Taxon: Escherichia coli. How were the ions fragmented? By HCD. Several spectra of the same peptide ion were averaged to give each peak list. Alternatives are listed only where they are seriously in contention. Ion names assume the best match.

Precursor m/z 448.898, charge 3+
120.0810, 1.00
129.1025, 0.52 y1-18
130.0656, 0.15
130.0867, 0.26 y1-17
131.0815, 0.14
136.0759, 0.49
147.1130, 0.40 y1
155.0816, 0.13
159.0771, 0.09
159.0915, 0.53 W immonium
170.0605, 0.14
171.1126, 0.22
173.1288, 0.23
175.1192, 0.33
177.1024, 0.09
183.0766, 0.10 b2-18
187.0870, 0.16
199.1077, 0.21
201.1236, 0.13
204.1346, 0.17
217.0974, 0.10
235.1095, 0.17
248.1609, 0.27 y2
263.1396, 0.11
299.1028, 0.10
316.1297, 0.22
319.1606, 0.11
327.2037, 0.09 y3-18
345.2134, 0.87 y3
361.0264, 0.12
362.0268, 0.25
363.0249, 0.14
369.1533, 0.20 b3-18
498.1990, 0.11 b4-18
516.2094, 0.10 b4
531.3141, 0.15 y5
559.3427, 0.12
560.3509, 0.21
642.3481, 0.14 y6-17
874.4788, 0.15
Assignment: EAWEVAQSVPTK (fairly high)
Elemental formula: C60H93N15O20 | Explained intensity: 41% | Cleavages seen: 5 of 11 | Residues whose order the peaks leave open: E1-E4, V5-Q7, S8-V9